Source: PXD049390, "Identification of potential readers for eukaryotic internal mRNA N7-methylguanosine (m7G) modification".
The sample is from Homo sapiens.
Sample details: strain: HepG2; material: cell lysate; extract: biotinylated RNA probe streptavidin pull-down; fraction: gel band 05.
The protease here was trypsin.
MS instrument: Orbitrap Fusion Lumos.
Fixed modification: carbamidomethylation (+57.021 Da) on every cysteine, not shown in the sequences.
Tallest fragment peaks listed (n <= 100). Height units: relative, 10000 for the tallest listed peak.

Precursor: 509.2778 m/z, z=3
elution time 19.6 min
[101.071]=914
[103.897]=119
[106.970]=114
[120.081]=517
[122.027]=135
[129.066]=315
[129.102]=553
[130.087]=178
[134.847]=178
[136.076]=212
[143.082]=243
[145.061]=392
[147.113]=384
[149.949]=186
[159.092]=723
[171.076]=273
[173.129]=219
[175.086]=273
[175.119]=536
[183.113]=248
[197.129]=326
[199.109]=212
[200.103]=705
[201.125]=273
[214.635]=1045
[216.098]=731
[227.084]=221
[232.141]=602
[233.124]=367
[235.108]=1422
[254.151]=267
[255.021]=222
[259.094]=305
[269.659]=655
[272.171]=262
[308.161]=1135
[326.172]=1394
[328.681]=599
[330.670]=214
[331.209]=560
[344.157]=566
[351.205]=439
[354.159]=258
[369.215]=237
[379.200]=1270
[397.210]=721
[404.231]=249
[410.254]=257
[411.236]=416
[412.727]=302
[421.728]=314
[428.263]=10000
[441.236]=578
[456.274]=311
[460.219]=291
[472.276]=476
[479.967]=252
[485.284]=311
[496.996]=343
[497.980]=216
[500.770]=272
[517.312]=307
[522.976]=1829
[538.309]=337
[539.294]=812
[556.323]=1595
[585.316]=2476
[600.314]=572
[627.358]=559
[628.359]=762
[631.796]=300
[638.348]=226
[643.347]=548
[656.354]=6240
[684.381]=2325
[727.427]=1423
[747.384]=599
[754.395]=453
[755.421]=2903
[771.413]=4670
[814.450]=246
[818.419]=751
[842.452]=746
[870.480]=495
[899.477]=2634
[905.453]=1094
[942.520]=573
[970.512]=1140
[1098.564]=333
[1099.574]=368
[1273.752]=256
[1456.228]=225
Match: RLWEAVSGAQPVGR (high)
Formula: C67H108N22O19; Monoisotopic mass: 1524.8161 Da; Explained intensity: 68%; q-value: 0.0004; Protein: Zinc finger protein 346 (ZNF346, Q9UL40); Residues: 43-56; Taxon: Homo sapiens; Neutral mass: 1524.812 Da; Order not shown by the fragments: R1-W3
Fragment matches: 101.071: imm. Q; 129.066: internal-GA; 145.061: internal-SG; 159.092: imm. W; 175.119: y1; 197.129: internal-PV; 200.103: internal-AQ; 214.635: y4^2; 216.098: internal-SGA; 232.141: y2; 254.151: internal-PVG; 328.681: b5^2; 331.209: y3; 344.157: internal-SGAQ; 410.254: y4-H2O; 411.236: y4-NH3; 412.727: b7-H2O^2; 421.728: b7^2; 428.263: y4; 441.236: b8-H2O^2; 456.274: b3; 539.294: y5-NH3; 556.323: y5; 585.316: b4; 627.358: y6; 628.359: a5; 638.348: b5-H2O; 656.354: b5; 684.381: y7; 727.427: a6; 755.421: b6; 771.413: y8; 842.452: b7; 870.480: y9; 899.477: b8; 942.520: a9; 970.512: b9; 1098.564: b10; 1099.574: b10+i